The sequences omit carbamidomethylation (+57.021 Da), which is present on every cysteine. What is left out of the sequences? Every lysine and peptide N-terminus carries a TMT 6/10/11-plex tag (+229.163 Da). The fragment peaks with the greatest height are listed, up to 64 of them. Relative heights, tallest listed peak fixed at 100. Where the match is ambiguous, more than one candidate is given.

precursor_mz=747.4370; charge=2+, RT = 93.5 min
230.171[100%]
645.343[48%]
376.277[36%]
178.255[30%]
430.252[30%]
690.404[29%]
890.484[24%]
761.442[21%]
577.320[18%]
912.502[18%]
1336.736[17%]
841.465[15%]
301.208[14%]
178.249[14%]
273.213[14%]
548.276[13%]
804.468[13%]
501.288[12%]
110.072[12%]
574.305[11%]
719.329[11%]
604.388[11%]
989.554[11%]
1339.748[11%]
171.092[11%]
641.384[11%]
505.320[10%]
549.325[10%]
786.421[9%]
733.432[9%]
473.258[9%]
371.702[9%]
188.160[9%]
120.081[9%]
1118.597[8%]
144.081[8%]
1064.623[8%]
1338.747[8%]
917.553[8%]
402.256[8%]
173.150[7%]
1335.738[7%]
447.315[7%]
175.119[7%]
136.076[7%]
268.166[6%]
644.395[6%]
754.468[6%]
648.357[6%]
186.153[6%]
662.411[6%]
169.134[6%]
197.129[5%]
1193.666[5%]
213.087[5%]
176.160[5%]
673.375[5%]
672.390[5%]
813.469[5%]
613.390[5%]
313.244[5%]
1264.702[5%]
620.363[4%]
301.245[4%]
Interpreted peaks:
376.277 y1 +K
505.320 y2 +E
604.388 y3 +V
733.432 y4 +E
804.468 y5 +A
917.553 y6 +L
1064.623 y7 +F
1193.666 y8 +E
301.208 b1 +A
430.252 b2 +E
577.320 b3 +F
690.404 b4 +L
761.442 b5 +A
890.484 b6 +E
989.554 b7 +V
1118.597 b8 +E
672.390 b4-H2O
273.213 a1
402.256 a2
549.325 a3
662.411 a4
120.081 Imm-F
230.171 whole tag
Proposed sequence: AEFLAEVEK (very high)
Molecular formula: C63[13C]8H114N12[15N]2O20 | Calculated monoisotopic mass: 1492.8543 Da | Error: +3.4 ppm | Bonds covered: 8 of 8 | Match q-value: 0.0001 | Protein's organism: Desulfitobacterium hafniense

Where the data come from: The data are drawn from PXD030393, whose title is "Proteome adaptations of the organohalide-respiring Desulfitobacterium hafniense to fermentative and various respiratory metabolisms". Source organism: Desulfitobacterium hafniense DCB-2. Experimental condition: strain: DCB-2; material: cells; extract: OFF-Gel peptide fraction; fraction: 01. The peptides come from proteins digested with trypsin. The mass spectrometer used was Orbitrap Fusion Lumos, with HCD as the fragmentation method.